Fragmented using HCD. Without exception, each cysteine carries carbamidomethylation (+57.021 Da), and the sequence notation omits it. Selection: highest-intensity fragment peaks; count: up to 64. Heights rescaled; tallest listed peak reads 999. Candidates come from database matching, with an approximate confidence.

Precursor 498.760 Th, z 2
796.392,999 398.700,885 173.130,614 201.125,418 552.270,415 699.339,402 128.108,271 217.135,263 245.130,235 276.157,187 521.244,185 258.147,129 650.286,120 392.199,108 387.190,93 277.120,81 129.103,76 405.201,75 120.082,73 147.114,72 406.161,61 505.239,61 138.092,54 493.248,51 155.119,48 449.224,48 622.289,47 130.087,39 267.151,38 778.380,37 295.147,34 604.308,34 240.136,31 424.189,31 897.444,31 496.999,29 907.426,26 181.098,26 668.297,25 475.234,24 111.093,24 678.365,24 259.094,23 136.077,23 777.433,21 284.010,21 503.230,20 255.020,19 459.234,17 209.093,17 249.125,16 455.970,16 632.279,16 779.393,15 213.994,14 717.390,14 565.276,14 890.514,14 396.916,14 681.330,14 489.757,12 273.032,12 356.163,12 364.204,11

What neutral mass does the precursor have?
Computed: 995.505 Da. Method: (m/z − 1.00728) × 2.

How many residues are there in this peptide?
8 amino acid residues.

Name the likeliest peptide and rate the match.
VTPFFEEK (prob. 99%)

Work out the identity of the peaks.
ion	m/z
y1	147.11
y2	276.16
y3	405.20
y4	552.27
y5	699.34
y6	796.39
y6 2+	398.70
y7	897.44
y7 2+	449.22
b2	201.13
y1-H2O	129.10
y1-NH3	130.09
y2-H2O	258.15
y3-H2O	387.19
y5-H2O	681.33
y6-H2O	778.38
a2	173.13
p-H2O 2+	489.76
int(PF-CO)	217.14
int(PF)	245.13
int(FE-CO)	249.13
int(EE)	259.09
int(FF-CO)	267.15
int(FE)	277.12
int(FF)	295.15
int(PFF)	392.20
int(FEE)	406.16
int(FFE)	424.19
int(TPFF)	493.25
int(PFFE)	521.24
int(PFFEE)	650.29
imm. F	120.08

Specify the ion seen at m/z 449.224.
Ion: y7 2+. m/z: 449.224. Corresponds to the last 7 residues (TPFFEEK), charge 2+.

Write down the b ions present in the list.
b2.

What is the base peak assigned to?
What appears at m/z 796.392 is y6, namely the last 6 residues (PFFEEK), charge 1+.